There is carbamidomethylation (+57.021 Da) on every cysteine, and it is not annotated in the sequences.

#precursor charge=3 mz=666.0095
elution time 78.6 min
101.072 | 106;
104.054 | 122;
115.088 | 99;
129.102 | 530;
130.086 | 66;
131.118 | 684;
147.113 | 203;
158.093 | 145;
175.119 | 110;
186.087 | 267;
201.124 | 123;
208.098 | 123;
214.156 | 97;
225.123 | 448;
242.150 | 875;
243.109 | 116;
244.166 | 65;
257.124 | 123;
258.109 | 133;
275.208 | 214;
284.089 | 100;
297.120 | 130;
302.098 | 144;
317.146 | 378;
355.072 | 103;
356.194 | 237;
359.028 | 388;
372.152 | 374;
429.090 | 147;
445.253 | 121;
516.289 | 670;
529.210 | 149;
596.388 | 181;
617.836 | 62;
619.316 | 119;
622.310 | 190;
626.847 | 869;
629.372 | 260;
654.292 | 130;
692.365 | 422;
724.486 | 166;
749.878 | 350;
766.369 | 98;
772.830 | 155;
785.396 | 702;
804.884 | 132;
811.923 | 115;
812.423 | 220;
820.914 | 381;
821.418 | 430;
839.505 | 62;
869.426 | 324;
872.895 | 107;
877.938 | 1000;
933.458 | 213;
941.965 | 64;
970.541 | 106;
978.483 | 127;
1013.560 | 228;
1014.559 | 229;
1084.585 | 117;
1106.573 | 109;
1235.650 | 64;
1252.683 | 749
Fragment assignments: 147.113: y1 +K; 275.208: y2 +K; 596.388: y5 +HAL; 724.486: y6 +K; 839.505: y7 +D; 970.541: y8 +M; 1084.585: y9 +N; 1252.683: y11 +PA; 626.847: y11(2+); 692.365: y12(2+) +M; 749.878: y13(2+) +D; 785.396: y14(2+) +A; 820.914: y15(2+) +A; 877.938: y16(2+) +N; 941.965: y17(2+) +Q; 242.150: b2 +LQ; 356.194: b3 +N; 129.102: y1-H2O; 130.086: y1-NH3; 1235.650: y11-NH3; 617.836: y11-H2O(2+); 869.426: y16-NH3(2+); 933.458: y17-NH3(2+); 225.123: b2-NH3; 214.156: a2; 158.093: NA-CO internal; 186.087: NA internal; 243.109: QN internal; 257.124: NAA internal; 258.109: AAD internal; 372.152: NAAD internal; 529.210: PANMD internal; 101.072: Imm-Q; 104.054: Imm-M; 821.418: y15(2+)+i
Interpretation: LQNAADMPANMDKHALKK
Est. probability: 99%
Error: +1.8 ppm
Explained intensity: 65%
Protein match: Cytosolic purine 5'-nucleotidase (NT5C2, P49902)
Species: Homo sapiens
Residues whose order the peaks leave open: P8-A9, H14-L16

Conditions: Source organism: Homo sapiens. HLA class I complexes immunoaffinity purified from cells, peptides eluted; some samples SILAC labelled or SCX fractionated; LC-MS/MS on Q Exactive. Sample conditions: strain: HCC1143; material: cells; extract: HLA class I bound peptides (immunoprecipitation); method: Q Exactive. Fragmentation mode: HCD.